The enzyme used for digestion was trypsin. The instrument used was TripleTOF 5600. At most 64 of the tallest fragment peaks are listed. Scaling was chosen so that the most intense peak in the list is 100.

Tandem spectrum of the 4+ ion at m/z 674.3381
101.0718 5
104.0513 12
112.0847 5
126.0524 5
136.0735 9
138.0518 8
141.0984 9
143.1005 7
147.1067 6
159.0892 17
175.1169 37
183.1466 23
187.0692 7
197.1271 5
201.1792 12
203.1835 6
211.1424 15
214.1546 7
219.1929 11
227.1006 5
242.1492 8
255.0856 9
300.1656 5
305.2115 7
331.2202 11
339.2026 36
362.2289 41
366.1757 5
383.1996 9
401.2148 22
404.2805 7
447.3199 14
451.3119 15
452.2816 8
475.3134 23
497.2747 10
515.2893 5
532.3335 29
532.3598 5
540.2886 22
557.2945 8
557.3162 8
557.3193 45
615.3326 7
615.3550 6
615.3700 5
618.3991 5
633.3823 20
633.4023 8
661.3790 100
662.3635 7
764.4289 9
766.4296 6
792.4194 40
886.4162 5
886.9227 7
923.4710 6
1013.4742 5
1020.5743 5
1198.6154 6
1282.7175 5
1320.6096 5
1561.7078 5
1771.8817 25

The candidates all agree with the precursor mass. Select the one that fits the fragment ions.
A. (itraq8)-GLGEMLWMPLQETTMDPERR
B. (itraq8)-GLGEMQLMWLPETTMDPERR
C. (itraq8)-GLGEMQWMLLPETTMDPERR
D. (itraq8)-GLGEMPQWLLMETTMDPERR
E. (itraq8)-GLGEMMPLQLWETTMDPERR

Choice E, (itraq8)-GLGEMMPLQLWETTMDPERR.

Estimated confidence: 99%
Peak annotations:
- b4, 661.3790
- b1, 362.2289
- b5, 792.4194
- y1, 175.1169
- int. PLQ, 339.2026
- b3, 532.3335
- y14, 1771.8817
- b2, 475.3134
- int. PL-CO, 183.1466
- y4-NH3, 540.2886
- a4, 633.3823
- W immonium, 159.0892
- int. PL, 211.1424
- a2, 447.3199
- M immonium, 104.0513
- y2, 331.2202
- a5, 764.4289
- int. PER, 383.1996
- int. LQ, 242.1492
- y4, 557.3162
- int. PLQL, 452.2816
- int. GE, 187.0692
- cleaved tag, 305.2115
- int. LQ-CO, 214.1546
- b6, 923.4710
- y10, 1320.6096
- int. PE, 227.1006
- y7-H2O, 886.4162
- Q immonium, 101.0718